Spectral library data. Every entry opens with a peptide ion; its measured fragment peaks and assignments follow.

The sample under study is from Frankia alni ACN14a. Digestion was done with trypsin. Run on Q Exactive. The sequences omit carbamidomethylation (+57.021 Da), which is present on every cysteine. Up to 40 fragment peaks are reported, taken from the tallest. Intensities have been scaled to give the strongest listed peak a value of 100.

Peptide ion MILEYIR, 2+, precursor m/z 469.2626
70.066 [11.8]
72.082 [13.6]
74.061 [2.0]
84.045 [3.0] imm. E-H2O
86.097 [49.4] imm. L/I
102.056 [3.6] imm. E
104.053 [27.5] imm. M
110.072 [4.1]
120.081 [10.8]
129.102 [2.5]
130.065 [25.2]
136.076 [5.9] imm. Y
143.118 [4.1]
157.134 [2.4]
158.092 [2.6] y1-NH3
169.134 [2.4]
170.061 [2.0]
172.116 [31.6]
175.119 [22.0] y1
183.149 [2.5]
199.181 [6.4] int. IL-CO
201.123 [4.5]
215.139 [4.4] int. LE-CO
217.137 [100.0] a2
227.175 [5.9] int. IL
243.134 [5.0] int. LE
245.132 [17.1] b2
247.075 [3.5]
249.159 [2.4] int. YI-CO
271.176 [4.4] y2-NH3
277.155 [2.1] int. YI
288.204 [4.0] y2
345.225 [2.6]
406.197 [4.0] int. LEY
434.242 [3.2] y3-NH3
451.267 [16.5] y3
562.299 [2.1] y4-H2O
580.309 [18.2] y4
693.393 [62.1] y5
806.479 [8.2] y6
Confidence in the match: 99%

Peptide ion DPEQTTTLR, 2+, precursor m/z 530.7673
84.045 [10.9] imm. E-H2O
101.072 [6.6] imm. Q
102.055 [35.9] imm. E
110.072 [8.1]
125.071 [5.6]
129.066 [6.5]
167.082 [11.7]
175.119 [44.4] y1
185.092 [96.9] a2
187.071 [5.5]
195.076 [20.1] b2-H2O
196.060 [5.5]
199.108 [15.3] int. PE-CO
212.102 [6.0]
213.087 [64.3] b2
227.102 [21.2] int. PE
240.098 [9.6] int. EQ-H2O
258.108 [10.7] int. EQ
288.203 [13.5] y2
307.092 [9.9]
324.119 [17.6] b3-H2O
342.129 [39.4] b3
355.161 [10.4] int. PEQ
359.156 [12.5] int. EQT
389.250 [24.5] y3
464.251 [11.2] y8-H2O²⁺
464.744 [13.0] y8-NH3²⁺
470.189 [8.3] b4
473.254 [30.3] y8²⁺
474.725 [6.5]
490.299 [45.1] y4
513.248 [5.7]
547.320 [6.5]
591.346 [100.0] y5
701.392 [11.8] y6-H2O
702.380 [28.9] y6-NH3
719.405 [90.8] y6
813.412 [9.0]
830.437 [18.7] y7-H2O
848.447 [53.9] y7
Confidence in the match: 99%